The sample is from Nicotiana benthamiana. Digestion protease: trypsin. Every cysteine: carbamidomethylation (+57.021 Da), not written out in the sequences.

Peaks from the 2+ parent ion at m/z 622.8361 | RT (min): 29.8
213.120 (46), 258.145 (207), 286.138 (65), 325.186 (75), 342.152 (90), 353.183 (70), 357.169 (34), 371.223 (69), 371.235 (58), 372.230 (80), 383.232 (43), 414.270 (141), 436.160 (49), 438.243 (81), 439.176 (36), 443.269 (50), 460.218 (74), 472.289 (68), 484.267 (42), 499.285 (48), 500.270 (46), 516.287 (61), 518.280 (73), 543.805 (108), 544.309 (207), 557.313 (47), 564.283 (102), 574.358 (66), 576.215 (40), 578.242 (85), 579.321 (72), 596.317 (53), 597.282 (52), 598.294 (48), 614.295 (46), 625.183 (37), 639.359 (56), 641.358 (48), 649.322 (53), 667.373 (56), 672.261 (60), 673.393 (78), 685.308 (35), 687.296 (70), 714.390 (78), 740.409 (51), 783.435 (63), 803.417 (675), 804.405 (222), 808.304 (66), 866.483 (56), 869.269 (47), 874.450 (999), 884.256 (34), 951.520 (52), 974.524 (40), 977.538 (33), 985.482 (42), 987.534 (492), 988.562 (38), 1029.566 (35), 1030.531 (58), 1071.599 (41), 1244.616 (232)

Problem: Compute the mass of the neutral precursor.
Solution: 1243.658 Da, from (m/z − 1.00728) × 2.

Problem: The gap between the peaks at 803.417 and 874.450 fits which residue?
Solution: The gap equals 71.033 and corresponds to alanine (A), which has a residue mass of 71.037.

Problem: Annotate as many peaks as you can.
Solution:
mz,ion
518.280,y4
803.417,y7
874.450,y8
987.534,y9
543.805,y10^2
579.321,y11^2
258.145,b3
371.223,b4
499.285,b6
500.270,y4-H2O
951.520,b10-H2O
286.138,internal GID

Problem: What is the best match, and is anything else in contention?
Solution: SAVLAGIDELEK (firm, 99%)

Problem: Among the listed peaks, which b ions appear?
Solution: b3, b4 and b6.